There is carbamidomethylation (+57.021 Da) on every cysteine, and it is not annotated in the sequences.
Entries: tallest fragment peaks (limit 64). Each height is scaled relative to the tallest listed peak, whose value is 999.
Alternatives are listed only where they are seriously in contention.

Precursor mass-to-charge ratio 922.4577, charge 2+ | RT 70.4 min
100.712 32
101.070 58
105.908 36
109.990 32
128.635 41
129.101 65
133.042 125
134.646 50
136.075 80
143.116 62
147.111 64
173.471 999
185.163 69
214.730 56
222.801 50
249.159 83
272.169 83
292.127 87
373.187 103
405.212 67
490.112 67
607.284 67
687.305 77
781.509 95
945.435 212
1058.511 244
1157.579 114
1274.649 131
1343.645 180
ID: VLCQGEVLCDGVELPR
Assignment confidence: 90%
PTMs: only the fixed ones
Theoretical neutral mass: 1842.8968 Da
Precursor mass error: +2.2 ppm
Intensity explained: 37%
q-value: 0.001
Protein: BolA-like protein 3 (ROHU_026691, A0A498MCU0)
Order not fixed by the main ion series: V1-C3, G5-E6, C9-L14, P15-R16
Peak annotations: 1058.511 y9; 945.435 y8; 1343.645 y12; 133.042 imm. C(cam); 1157.579 y10; 373.187 b3; 272.169 y2; 687.305 b6; 185.163 a2; 101.070 imm. Q

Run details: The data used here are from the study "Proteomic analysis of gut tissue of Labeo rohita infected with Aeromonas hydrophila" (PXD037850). Taxonomy: Labeo rohita. Conditions of this sample: material: intestine tissue; treatment: vehicle (PBS injection); time: 48 hours post infection. The sample was digested using trypsin. Fragment spectra were generated by HCD and measured on Orbitrap Fusion.